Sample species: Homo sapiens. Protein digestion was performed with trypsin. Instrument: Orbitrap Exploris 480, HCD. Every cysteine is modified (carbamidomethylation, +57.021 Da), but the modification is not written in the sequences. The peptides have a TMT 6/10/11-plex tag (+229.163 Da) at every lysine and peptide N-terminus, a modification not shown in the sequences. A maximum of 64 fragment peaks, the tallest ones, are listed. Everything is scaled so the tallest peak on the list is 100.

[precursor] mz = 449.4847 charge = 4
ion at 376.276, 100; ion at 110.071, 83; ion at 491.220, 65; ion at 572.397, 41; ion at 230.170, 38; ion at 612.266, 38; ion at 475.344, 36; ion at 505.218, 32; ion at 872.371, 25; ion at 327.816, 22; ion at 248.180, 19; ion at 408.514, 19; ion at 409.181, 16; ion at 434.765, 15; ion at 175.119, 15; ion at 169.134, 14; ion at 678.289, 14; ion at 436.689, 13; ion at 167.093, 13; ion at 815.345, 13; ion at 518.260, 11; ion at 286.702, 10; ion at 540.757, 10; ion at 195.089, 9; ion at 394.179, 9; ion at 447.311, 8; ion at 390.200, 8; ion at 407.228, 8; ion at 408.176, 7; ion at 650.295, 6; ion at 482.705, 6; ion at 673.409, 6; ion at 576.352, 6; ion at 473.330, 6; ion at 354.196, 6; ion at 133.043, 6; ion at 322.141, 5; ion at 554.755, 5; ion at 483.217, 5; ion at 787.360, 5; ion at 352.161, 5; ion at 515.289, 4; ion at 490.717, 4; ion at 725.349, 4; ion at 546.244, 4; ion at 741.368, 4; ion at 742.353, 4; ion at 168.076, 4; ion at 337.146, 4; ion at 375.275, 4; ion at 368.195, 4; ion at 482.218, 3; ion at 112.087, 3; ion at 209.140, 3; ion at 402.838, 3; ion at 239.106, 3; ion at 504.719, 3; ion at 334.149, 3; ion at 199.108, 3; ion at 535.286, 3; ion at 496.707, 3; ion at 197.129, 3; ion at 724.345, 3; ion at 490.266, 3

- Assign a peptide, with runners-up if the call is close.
  CQCHGHVDPVK
Posterior probability: 0.99
Other possibilities: none in contention

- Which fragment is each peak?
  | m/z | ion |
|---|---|
| 376.276 | y(1) |
| 475.344 | y(2) |
| 572.397 | y(3) |
| 286.702 | y(3)^2+ |
| 390.200 | b(1) |
| 518.260 | b(2) |
| 678.289 | b(3) |
| 815.345 | b(4) |
| 408.176 | b(4)^2+ |
| 872.371 | b(5) |
| 436.689 | b(5)^2+ |
| 505.218 | b(6)^2+ |
| 337.146 | b(6)^3+ |
| 554.755 | b(7)^2+ |
| 612.266 | b(8)^2+ |
| 408.514 | b(8)^3+ |
| 496.707 | b(6)-NH3^2+ |
| 546.244 | b(7)-NH3^2+ |
| 490.266 | a(2) |
| 650.295 | a(3) |
| 167.093 | internal-HG-CO |
| 169.134 | internal-PV-CO |
| 195.089 | internal-HG |
| 197.129 | internal-PV |
| 352.161 | internal-HVD |
| 409.181 | internal-GHVD |
| 110.071 | imm. H |
| 133.043 | imm. C(cam) |
| 230.170 | cleaved tag |

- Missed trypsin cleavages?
  No missed cleavages.

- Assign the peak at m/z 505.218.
  m/z 505.218 is identified as b(6)^2+, representing the first 6 residues (CQCHGH), charge 2+.

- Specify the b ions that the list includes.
  b1, b2, b3, b4, b5, b6, b7 and b8.

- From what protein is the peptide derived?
  Multiple epidermal growth factor-like domains protein 9 (MEGF9, Q9H1U4), residues 400 to 410.